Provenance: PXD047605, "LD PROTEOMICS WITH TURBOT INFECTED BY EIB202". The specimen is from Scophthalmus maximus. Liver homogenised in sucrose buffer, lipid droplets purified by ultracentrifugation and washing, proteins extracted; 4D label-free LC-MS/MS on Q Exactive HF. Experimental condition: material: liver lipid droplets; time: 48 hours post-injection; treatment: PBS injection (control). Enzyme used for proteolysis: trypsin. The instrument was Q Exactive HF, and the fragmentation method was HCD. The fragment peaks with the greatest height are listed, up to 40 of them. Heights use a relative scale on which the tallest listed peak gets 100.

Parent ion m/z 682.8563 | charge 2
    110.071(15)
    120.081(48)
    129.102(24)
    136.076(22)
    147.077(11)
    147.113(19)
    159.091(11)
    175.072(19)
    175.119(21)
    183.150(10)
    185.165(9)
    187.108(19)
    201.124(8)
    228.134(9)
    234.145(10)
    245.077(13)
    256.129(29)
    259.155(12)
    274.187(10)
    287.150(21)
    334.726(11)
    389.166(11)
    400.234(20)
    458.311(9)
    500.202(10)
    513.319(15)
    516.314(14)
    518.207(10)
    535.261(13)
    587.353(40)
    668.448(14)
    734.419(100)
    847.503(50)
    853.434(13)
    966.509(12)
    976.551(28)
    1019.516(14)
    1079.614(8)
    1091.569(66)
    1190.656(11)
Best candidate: SSVDELFAEIVR
Chance of being right: 0.99
Other possibilities: n/a
Mods: none; Molecular formula: C60H97N15O21; Precursor mass error: -0.2 ppm; Share of listed intensity explained: 62%; Cleavages seen: 9 of 11; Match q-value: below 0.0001; Protein: small monomeric GTPase (RAP2B, A0A2U9B548); Residues: 151-162; Protein's organism: Scophthalmus maximus; Observed mass: 1363.698 Da; Order not fixed by the main ion series: E9-I10
What each peak is:
    110.071(15) (none)
    120.081(48) (imm F)
    129.102(24) (none)
    136.076(22) (none)
    147.077(11) (a2)
    147.113(19) (none)
    159.091(11) (none)
    175.072(19) (b2)
    175.119(21) (y1)
    183.150(10) (none)
    185.165(9) (none)
    187.108(19) (SV internal)
    201.124(8) (none)
    228.134(9) (none)
    234.145(10) (none)
    245.077(13) (DE internal)
    256.129(29) (b3-H2O)
    259.155(12) (none)
    274.187(10) (y2)
    287.150(21) (none)
    334.726(11) (none)
    389.166(11) (b4)
    400.234(20) (none)
    458.311(9) (none)
    500.202(10) (b5-H2O)
    513.319(15) (none)
    516.314(14) (y4)
    518.207(10) (b5)
    535.261(13) (none)
    587.353(40) (y5)
    668.448(14) (none)
    734.419(100) (y6)
    847.503(50) (y7)
    853.434(13) (none)
    966.509(12) (none)
    976.551(28) (y8)
    1019.516(14) (none)
    1079.614(8) (none)
    1091.569(66) (y9)
    1190.656(11) (none)